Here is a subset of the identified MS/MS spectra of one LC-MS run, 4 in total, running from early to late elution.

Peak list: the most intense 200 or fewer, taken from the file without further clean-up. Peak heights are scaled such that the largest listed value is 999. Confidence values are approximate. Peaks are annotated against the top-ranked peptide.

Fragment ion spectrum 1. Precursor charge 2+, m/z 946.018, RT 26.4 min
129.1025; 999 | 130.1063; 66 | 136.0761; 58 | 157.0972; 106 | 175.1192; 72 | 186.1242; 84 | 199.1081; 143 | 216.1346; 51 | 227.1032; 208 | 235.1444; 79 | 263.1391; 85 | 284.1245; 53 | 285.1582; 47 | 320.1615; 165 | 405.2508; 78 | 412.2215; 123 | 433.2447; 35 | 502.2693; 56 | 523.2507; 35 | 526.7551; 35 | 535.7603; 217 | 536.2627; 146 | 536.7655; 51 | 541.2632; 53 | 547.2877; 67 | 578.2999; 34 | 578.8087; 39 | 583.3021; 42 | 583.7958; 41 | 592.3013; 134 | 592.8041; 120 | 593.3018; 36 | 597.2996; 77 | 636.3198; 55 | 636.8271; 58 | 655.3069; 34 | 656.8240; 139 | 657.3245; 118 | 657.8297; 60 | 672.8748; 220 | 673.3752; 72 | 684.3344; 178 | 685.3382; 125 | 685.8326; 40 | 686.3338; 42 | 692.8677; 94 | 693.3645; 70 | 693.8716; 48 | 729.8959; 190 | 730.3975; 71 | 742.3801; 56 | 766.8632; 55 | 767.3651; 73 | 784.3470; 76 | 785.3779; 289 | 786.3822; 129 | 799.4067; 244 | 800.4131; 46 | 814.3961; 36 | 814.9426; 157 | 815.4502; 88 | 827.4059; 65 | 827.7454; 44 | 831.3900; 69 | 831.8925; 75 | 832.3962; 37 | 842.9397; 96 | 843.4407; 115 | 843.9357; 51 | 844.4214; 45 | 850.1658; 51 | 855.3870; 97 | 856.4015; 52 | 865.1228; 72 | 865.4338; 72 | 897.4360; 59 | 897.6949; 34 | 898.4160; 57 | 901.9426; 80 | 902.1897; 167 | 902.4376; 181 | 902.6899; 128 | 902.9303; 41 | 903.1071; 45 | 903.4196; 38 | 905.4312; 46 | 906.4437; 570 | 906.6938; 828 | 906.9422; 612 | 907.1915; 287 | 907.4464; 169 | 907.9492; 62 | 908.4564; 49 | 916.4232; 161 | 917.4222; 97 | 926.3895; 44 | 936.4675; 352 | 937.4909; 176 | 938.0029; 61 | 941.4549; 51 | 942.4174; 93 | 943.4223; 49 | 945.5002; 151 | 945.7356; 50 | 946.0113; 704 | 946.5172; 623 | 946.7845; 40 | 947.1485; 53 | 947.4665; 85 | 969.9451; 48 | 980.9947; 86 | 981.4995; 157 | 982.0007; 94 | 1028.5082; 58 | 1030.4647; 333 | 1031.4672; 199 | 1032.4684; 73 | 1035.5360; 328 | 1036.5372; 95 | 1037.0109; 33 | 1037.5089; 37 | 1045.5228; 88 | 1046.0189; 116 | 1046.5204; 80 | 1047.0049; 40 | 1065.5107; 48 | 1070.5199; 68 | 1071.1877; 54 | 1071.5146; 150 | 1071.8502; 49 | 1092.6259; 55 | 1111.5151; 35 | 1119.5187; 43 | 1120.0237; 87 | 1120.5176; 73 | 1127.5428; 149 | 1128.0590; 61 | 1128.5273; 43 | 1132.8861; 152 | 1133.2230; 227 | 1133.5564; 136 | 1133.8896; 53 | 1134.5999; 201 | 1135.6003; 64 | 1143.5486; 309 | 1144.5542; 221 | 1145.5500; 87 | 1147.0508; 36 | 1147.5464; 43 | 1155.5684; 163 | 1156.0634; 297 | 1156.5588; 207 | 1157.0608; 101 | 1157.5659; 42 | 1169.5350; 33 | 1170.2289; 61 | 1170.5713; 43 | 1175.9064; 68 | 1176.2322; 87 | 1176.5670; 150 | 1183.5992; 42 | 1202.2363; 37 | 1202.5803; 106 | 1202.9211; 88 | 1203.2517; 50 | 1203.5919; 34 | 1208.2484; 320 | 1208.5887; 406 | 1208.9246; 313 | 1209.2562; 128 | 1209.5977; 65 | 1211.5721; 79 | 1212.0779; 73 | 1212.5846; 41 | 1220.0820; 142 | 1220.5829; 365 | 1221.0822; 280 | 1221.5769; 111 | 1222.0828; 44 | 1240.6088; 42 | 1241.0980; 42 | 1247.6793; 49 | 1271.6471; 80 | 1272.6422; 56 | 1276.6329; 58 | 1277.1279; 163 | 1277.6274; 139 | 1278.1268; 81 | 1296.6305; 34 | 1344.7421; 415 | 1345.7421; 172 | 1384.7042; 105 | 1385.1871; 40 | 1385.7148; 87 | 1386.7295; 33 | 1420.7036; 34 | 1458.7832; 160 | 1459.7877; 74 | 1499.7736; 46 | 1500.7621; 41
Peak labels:
175.1192 y1 +R
742.3801 y7
799.4067 y8 +G
936.4675 y9 +H
1035.5360 y10 +V
1134.5999 y11 +V
1247.6793 y12 +I
1344.7421 y13 +P
672.8748 y13(2+)
1458.7832 y14 +N
729.8959 y14(2+)
814.9426 y16(2+) +GI
263.1391 b2 +YV
320.1615 b3 +G
433.2447 b4 +I
547.2877 b5 +N
1092.6259 b10
235.1444 a2
405.2508 a4
937.4909 parent-NH3(2+)
946.0113 parent(2+)
284.1245 GPE internal
285.1582 GIN internal
136.0761 imm(Y)
673.3752 y13(2+) iso1
730.3975 y14(2+) iso1
800.4131 y8 iso1
815.4502 y16(2+) iso1
946.5172 parent(2+) iso1
1036.5372 y10 iso1
1135.6003 y11 iso1
1345.7421 y13 iso1
1459.7877 y14 iso1
Shortlist: {"YVGINPIVVHGGGPEINR": "99%"}
PTMs: none
Theoretical neutral mass: 1890.0112 Da
Matched intensity: 22%
Backbone bonds with an ion: 11 of 17
Protein: Acetylglutamate kinase (argB, Q6M154)
Taxon: Methanococcus maripaludis

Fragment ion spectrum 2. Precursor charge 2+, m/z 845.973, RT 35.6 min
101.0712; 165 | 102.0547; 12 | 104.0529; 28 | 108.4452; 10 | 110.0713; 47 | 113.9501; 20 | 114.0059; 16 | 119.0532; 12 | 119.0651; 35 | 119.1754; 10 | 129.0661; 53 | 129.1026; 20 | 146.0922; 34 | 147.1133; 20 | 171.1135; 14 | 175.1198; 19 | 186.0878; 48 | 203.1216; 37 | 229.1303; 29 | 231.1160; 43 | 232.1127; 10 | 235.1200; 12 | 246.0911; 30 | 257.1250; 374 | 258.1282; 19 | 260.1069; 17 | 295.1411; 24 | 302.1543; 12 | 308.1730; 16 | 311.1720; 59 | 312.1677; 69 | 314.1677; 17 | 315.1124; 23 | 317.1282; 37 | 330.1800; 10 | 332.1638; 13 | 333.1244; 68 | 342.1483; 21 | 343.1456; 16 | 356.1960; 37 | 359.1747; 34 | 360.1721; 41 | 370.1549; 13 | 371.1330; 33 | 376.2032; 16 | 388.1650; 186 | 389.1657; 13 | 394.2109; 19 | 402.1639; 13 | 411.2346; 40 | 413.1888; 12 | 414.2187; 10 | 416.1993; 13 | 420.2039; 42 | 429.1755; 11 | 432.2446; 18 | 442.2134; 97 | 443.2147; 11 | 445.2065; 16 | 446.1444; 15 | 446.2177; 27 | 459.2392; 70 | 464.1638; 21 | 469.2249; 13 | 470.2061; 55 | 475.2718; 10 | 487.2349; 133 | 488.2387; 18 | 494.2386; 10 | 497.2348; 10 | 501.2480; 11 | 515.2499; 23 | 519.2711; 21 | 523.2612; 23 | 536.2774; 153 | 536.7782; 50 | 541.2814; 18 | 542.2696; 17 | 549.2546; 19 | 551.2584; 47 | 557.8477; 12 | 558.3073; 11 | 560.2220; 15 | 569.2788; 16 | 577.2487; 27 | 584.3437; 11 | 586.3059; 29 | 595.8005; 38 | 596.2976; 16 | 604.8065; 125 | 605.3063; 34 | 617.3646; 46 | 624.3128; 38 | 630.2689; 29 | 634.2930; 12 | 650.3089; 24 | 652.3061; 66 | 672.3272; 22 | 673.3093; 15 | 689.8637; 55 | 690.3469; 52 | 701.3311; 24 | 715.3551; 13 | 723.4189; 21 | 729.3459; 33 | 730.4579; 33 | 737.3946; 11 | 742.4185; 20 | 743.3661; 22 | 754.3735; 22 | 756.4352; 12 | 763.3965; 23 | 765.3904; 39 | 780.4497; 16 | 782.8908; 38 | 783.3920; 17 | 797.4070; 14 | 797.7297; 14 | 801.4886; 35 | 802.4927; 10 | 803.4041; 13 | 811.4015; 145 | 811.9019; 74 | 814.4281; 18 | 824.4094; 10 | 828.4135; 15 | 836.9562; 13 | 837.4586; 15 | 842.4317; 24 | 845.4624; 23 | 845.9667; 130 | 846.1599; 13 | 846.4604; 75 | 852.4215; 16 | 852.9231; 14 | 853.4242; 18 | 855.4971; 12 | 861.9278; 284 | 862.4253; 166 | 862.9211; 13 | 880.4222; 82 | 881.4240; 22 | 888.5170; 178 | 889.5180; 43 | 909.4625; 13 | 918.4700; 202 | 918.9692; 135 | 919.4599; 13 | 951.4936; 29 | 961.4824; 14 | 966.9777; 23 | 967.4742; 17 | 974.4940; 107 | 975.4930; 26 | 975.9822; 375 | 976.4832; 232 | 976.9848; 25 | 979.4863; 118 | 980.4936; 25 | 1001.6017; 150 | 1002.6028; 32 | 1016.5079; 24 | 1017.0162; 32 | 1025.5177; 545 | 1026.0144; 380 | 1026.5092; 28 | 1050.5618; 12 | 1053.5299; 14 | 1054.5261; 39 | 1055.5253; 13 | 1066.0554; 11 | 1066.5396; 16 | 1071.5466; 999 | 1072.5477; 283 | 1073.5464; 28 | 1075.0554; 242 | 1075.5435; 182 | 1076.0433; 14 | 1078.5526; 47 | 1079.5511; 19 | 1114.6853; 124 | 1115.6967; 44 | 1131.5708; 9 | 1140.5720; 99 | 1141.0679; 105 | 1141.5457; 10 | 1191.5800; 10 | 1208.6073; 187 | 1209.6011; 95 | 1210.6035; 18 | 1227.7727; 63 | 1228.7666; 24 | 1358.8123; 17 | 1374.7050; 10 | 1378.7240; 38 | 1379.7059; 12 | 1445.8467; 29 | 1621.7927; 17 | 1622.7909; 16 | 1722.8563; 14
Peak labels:
147.1133 y1 +K
432.2446 y4 +DAV
617.3646 y6 +GK
801.4886 y8 +AL
888.5170 y9 +S
1001.6017 y10 +I
1114.6853 y11 +L
557.8477 y11(2+)
1227.7727 y12 +L
1358.8123 y13 +M
1445.8467 y14 +S
723.4189 y14(2+)
780.4497 y15(2+) +N
246.0911 b2 +MN
333.1244 b3 +S
464.1638 b4 +M
577.2487 b5 +L
961.4824 b9
1374.7050 b13
129.1026 y1-H2O
315.1124 b3-H2O
560.2220 b5-NH3
672.3272 b6-H2O
673.3093 b6-NH3
549.2546 a5
836.9562 parent-H2O(2+)
837.4586 parent-NH3(2+)
845.9667 parent(2+)
104.0529 imm(M)
802.4927 y8 iso1
889.5180 y9 iso1
1002.6028 y10 iso1
1115.6967 y11 iso1
1228.7666 y12 iso1
Shortlist: {"MNSMLLISALGKDAVK": "90%"}
PTMs: none
Theoretical neutral mass: 1689.9157 Da
Matched intensity: 12%
Backbone bonds with an ion: 13 of 15
Protein: Uridylate kinase (pyrH, Q6M086)
Taxon: Methanococcus maripaludis
Likely co-fragmented peptide: AGQMVVDITGGEGIHPPNLMVGGMR, charge 3, m/z 846.08; its peaks: b2 129.0661, y1 175.1198, b3 257.1250, b4 388.1650, y4 420.2039, b5 487.2349, y5 519.2711, b6 586.3059, y6 650.3089, b7 701.3311, y7 763.3965, y9 974.4940, y10 1071.5466, y11 1208.6073, y16 1621.7927, y17 1722.8563

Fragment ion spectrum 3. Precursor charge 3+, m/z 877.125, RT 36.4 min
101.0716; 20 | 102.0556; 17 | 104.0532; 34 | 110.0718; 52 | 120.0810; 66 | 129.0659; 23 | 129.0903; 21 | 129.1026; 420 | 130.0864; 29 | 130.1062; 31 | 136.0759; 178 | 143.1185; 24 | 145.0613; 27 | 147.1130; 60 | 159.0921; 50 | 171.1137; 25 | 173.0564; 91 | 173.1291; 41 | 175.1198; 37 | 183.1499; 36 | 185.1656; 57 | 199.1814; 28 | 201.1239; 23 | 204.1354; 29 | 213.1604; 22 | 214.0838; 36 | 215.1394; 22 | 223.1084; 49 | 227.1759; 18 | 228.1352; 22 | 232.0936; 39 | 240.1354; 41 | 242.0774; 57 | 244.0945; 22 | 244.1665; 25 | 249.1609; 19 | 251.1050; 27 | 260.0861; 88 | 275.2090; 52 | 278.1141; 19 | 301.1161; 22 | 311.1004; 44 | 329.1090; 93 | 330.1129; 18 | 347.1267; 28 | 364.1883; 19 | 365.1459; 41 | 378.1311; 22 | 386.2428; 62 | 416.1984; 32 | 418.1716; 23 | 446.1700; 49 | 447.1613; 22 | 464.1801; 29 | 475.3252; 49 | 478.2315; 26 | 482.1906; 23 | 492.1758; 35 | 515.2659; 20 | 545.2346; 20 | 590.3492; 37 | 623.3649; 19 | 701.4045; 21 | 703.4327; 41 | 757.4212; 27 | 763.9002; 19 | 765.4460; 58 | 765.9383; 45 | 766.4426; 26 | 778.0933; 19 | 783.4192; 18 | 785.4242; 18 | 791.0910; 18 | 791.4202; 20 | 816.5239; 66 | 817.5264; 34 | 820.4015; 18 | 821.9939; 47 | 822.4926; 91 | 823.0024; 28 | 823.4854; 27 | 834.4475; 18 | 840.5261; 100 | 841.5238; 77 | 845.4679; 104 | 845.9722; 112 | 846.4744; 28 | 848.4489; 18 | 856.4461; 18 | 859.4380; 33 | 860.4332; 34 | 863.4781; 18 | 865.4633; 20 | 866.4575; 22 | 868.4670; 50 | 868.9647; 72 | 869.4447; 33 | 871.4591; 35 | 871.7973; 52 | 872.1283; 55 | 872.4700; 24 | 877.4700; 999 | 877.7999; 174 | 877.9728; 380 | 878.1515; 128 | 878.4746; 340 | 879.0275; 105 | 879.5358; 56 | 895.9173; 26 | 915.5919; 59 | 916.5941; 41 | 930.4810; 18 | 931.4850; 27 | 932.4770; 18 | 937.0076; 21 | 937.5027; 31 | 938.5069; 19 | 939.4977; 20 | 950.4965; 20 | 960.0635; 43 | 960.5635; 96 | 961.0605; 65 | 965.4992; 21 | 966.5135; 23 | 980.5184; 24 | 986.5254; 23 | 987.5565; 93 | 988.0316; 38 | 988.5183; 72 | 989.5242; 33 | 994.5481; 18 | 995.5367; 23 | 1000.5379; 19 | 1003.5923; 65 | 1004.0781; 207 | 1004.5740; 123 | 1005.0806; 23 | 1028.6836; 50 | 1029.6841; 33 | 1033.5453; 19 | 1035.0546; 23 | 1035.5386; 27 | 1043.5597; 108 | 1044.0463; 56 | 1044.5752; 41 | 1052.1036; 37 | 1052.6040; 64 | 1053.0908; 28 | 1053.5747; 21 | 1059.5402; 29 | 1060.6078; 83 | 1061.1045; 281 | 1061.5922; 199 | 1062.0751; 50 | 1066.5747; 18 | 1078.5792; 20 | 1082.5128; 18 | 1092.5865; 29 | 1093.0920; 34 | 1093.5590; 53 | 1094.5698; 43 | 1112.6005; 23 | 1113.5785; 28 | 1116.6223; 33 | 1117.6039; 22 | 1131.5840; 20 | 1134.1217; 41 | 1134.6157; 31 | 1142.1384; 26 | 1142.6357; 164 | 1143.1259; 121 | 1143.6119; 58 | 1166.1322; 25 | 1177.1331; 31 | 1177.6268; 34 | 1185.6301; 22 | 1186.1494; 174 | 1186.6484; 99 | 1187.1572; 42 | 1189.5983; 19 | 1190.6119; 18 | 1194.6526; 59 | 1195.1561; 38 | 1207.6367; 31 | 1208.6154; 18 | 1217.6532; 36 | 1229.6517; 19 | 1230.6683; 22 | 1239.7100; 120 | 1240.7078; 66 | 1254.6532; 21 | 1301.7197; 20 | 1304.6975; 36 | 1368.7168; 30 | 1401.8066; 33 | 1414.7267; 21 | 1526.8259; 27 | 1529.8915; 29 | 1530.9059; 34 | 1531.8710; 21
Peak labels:
147.1130 y1 +K
275.2090 y2 +K
475.3252 y4 +TV
590.3492 y5 +D
703.4327 y6 +I
816.5239 y7 +L
915.5919 y8 +V
1028.6836 y9 +I
1529.8915 y13
765.4460 y13(2+)
821.9939 y14(2+) +I
960.0635 y16(2+) +YL
1003.5923 y17(2+) +S
1060.6078 y18(2+) +N
1142.1384 y19(2+) +Y
1185.6301 y20(2+) +S
173.0564 b2 +DG
260.0861 b3 +S
347.1267 b4 +S
129.1026 y1-H2O
130.0864 y1-NH3
1052.1036 y18-NH3(2+)
1177.1331 y20-NH3(2+)
242.0774 b3-H2O
329.1090 b4-H2O
492.1758 b5-H2O
145.0613 a2
232.0936 a3
871.4591 parent-NH3(3+)
364.1883 SYL internal
365.1459 SYN internal
478.2315 NSYL internal
102.0556 imm(E)
136.0759 imm(Y)
130.1062 y1-H2O iso1
330.1129 b4-H2O iso1
817.5264 y7 iso1
822.4926 y14(2+) iso1
871.7973 parent-NH3(3+) iso1
872.1283 parent-NH3(3+) iso2
872.4700 parent-NH3(3+) iso3
916.5941 y8 iso1
960.5635 y16(2+) iso1
961.0605 y16(2+) iso2
1029.6841 y9 iso1
1052.6040 y18-NH3(2+) iso1
1177.6268 y20-NH3(2+) iso1
1530.9059 y13 iso1
Shortlist: {"DGSSYNSYLIEDEKIVLIDTVKK": "99%"}
PTMs: none
Theoretical neutral mass: 2628.3534 Da
Matched intensity: 25%
Backbone bonds with an ion: 16 of 22
Protein: Flavodoxin:Beta-lactamase-like (MMP1162, Q6LY31)
Taxon: Methanococcus maripaludis

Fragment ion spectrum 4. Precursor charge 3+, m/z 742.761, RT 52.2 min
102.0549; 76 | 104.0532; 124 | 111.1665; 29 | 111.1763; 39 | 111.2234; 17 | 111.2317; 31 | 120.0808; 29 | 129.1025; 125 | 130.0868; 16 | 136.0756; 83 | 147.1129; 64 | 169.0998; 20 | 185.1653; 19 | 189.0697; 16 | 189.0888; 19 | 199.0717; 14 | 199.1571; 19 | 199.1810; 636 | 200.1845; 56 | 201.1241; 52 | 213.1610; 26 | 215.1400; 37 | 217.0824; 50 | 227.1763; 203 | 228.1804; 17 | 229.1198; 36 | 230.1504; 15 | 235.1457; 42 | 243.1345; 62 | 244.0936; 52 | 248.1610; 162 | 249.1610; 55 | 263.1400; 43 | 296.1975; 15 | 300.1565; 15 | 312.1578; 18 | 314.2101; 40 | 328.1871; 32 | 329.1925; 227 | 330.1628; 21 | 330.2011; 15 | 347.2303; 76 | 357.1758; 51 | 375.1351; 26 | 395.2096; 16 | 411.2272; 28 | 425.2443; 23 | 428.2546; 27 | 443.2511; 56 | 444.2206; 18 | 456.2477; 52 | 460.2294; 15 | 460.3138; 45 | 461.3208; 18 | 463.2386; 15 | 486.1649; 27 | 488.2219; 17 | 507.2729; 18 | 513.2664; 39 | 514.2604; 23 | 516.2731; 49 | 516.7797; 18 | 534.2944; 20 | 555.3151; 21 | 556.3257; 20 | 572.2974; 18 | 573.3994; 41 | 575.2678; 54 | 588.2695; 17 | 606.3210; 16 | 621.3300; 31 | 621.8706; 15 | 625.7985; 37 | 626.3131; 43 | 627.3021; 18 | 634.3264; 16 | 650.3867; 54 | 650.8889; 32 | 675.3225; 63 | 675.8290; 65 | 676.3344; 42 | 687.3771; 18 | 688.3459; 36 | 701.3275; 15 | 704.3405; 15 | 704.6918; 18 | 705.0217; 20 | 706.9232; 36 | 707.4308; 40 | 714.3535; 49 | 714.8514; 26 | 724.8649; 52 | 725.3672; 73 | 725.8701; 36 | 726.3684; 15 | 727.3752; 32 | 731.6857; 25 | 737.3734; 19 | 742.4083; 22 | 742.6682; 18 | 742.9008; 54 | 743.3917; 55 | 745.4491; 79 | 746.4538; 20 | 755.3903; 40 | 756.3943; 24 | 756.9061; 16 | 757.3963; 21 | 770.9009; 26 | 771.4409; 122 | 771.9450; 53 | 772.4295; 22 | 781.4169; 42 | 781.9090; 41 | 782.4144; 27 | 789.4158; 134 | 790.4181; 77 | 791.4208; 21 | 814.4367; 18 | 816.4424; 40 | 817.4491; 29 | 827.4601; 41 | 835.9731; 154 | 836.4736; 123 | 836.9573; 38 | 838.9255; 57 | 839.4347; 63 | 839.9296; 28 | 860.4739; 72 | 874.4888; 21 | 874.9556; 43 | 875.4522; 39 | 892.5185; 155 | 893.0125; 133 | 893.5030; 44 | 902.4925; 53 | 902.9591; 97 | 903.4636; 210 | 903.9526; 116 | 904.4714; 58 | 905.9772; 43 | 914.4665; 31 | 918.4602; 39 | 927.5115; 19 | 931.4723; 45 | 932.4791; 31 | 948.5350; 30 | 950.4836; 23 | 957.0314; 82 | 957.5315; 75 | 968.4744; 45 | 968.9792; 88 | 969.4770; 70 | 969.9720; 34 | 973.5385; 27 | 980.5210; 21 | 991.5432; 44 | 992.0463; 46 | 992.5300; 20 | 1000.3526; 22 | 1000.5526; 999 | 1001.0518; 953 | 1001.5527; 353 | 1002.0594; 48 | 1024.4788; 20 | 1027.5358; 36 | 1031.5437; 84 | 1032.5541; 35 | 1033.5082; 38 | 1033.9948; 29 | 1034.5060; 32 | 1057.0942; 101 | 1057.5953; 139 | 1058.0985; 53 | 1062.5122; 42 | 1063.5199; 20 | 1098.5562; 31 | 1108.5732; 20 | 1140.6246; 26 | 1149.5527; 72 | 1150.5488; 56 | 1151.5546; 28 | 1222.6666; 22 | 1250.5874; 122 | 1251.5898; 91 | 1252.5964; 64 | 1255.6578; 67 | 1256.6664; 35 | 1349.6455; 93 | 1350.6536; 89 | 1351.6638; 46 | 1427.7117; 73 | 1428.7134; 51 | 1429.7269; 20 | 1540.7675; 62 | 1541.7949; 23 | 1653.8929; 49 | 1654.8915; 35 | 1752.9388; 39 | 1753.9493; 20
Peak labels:
147.1129 y1 +K
248.1610 y2 +T
347.2303 y3 +V
460.3138 y4 +L
573.3994 y5 +I
745.4491 y7 +GD
860.4739 y8 +D
621.8706 y11(2+) +RIL
650.3867 y12(2+) +G
706.9232 y13(2+) +I
771.4409 y14(2+) +E
835.9731 y15(2+) +E
892.5185 y16(2+) +I
957.0314 y17(2+) +E
1000.5526 y18(2+) +S
1057.0942 y19(2+) +I
227.1763 b2 +II
314.2101 b3 +S
443.2511 b4 +E
927.5115 b8
1140.6246 b10 +GR
129.1025 y1-H2O
130.0868 y1-NH3
230.1504 y2-H2O
330.2011 y3-NH3
827.4601 y15-NH3(2+)
991.5432 y18-H2O(2+)
296.1975 b3-H2O
425.2443 b4-H2O
199.1810 a2
185.1653 LV-CO internal
189.0888 SE-CO internal
199.0717 SE-H2O internal
201.1241 IS internal
213.1610 LV internal
215.1400 EI-CO internal
217.0824 SE internal
229.1198 LD internal
243.1345 EI internal
300.1565 EIG internal
102.0549 imm(E)
200.1845 a2 iso1
228.1804 b2 iso1
461.3208 y4 iso1
650.8889 y12(2+) iso1
707.4308 y13(2+) iso1
746.4538 y7 iso1
771.9450 y14(2+) iso1
836.4736 y15(2+) iso1
893.0125 y16(2+) iso1
957.5315 y17(2+) iso1
992.0463 y18-H2O(2+) iso1
1001.0518 y18(2+) iso1
1001.5527 y18(2+) iso2
1002.0594 y18(2+) iso3
1057.5953 y19(2+) iso1
1058.0985 y19(2+) iso2
Shortlist: {"IISEIEEIGRILDGDILVTK": "99%"}
PTMs: none
Theoretical neutral mass: 2225.2519 Da
Matched intensity: 51%
Backbone bonds with an ion: 17 of 19
Protein: Phosphoenolpyruvate synthase (ppsA, Q6LY97)
Taxon: Methanococcus maripaludis
Likely co-fragmented peptide: LYKESPALEMGADLVVTSMDKLMDGPR, charge 4, m/z 742.37; its peaks: y3 329.1925, y4 444.2206, b4 534.2944, b5 621.3300, y6 688.3459, b7 789.4158, y7 816.4424, y8 931.4723, b9 1031.5437, y9 1062.5122, y11 1250.5874

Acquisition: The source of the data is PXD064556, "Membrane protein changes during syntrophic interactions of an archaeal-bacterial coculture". Organisms in this study: Nitratidesulfovibrio vulgaris str. Hildenborough and Methanococcus maripaludis S2. Conditions of this sample: treatment: monoculture; material: whole cells; medium: CCMA medium, anaerobic, 37 °C; time: stationary phase. The digest was prepared with trypsin. The instrument was Orbitrap Exploris 480, and the fragmentation method was HCD.